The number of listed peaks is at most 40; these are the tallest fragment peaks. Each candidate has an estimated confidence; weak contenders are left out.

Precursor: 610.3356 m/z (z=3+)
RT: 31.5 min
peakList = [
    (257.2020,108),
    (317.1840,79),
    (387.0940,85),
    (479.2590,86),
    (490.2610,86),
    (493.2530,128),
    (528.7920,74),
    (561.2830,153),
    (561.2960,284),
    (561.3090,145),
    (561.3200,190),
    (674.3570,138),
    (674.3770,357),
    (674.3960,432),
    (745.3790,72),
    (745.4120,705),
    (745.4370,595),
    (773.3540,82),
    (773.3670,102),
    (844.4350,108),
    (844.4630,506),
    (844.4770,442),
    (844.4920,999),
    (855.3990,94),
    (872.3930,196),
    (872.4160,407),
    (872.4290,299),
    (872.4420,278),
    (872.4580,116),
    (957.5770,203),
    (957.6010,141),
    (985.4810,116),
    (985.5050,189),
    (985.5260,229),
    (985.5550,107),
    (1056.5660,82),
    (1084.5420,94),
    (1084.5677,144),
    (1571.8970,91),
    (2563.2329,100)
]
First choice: WAGEKSNVIVALARDSL [firm]
Calculated mass: 1827.9843 Da | Precursor mass error: +0.4 ppm | Share of listed intensity explained: 44% | Bond coverage: 8 of 16 | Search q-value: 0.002 | Residues whose order the peaks leave open: W1-A2, G3-N7, R14-L17
Ions assigned:
| m/z | ion |
|---|---|
| 490.2610 | y4+ |
| 561.2960 | y5+ |
| 674.3770 | y6+ |
| 745.4120 | y7+ |
| 844.4920 | y8+ |
| 957.5770 | y9+ |
| 1571.8970 | y15+ |
| 773.3540 | b7+ |
| 872.4290 | b8+ |
| 985.5050 | b9+ |
| 493.2530 | b9++ |
| 1084.5677 | b10+ |
| 855.3990 | b8-NH3+ |
| 844.4350 | a8+ |
| 1056.5660 | a10+ |

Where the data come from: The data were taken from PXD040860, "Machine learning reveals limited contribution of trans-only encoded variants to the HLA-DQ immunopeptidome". Organism: Homo sapiens. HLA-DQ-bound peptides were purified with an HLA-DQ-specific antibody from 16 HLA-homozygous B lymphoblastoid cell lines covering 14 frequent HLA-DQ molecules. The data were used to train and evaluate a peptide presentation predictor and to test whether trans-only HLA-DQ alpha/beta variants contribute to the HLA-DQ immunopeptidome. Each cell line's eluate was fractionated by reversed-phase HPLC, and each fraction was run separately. Experimental condition: run type: fraction series; strain: IHW09052; material: HLA-homozygous B lymphoblastoid cells; medium: RPMI with 15% fetal bovine serum and sodium pyruvate; extract: HLA-DQ-bound peptides (SPVL3 antibody affinity eluate); fraction: RP-HPLC fraction 25. These peptides were analyzed without prior protease digestion. The experiment used TripleTOF 5600 as its mass spectrometer.